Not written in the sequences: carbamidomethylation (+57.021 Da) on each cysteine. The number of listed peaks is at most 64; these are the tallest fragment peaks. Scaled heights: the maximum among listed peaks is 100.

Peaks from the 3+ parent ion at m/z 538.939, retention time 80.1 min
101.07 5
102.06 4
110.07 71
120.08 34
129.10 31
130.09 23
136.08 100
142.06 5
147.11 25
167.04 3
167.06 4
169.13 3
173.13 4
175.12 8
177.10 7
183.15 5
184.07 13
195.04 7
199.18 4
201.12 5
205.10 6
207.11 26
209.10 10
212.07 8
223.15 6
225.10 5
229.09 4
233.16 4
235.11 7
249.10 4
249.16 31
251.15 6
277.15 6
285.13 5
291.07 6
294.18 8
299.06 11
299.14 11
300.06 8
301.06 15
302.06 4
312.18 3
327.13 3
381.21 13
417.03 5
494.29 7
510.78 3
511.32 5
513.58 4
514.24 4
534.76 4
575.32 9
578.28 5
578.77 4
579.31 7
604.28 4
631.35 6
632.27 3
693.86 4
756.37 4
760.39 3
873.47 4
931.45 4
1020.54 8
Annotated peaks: 102.06 E immonium; 110.07 H immonium; 120.08 F immonium; 129.10 y1-H2O; 130.09 y1-NH3; 147.11 y1; 212.07 b2-NH3; 229.09 b2; 277.15 y2-NH3; 294.18 y2; 381.21 y3; 494.29 y4; 510.78 y8^2; 579.31 y9^2; 631.35 y5; 693.86 y12^2; 760.39 y6; 873.47 y7; 1020.54 y8
Proposed peptide: NNGTAHFLEHLSFK 0.99
Formula: C73H107N21O21
Matched intensity: 41%
Cleavages seen: 10 of 13
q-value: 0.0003

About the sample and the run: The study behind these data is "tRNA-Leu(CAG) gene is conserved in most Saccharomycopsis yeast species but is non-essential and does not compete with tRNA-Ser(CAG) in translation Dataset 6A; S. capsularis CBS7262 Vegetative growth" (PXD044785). In terms of species, the sample is from Saccharomycopsis capsularis. Sample conditions: strain: CBS7262; material: cells; time: vegetative growth, 3 days; medium: YPD agar. Protein digestion was performed with trypsin. Acquired on Q Exactive with HCD.